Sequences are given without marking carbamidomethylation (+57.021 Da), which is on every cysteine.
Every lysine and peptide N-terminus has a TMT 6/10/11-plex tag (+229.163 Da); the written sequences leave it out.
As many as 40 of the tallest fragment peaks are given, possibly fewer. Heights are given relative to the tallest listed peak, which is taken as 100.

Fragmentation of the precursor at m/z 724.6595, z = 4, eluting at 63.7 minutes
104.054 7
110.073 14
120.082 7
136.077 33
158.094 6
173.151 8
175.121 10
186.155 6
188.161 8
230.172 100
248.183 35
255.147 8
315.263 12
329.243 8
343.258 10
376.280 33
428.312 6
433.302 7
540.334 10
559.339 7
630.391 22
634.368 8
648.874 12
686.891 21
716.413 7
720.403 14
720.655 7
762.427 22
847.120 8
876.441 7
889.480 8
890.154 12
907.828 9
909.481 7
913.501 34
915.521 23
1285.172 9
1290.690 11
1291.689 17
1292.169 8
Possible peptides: {"LSEYKSELDYMSKEEK": "90%"}
Modifications: only the fixed ones
Molecular formula: C118[13C]16H215N23[15N]4O40S
Calculated monoisotopic mass: 2894.5759 Da
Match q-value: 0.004
Fragment matches:
  104.054 immonium M
  136.077 immonium Y
  230.172 tag ion
  315.263 a1
  343.258 b1
  376.280 y1
  540.334 b5++
  559.339 b3
  634.368 y3
  686.891 y7++
  720.403 parent-NH3++++
  720.655 parent-NH3++++ 13C
  762.427 b9++
  909.481 b11++

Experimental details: Digestion of the proteins employed trypsin. How were the spectra acquired? On Q Exactive, using HCD.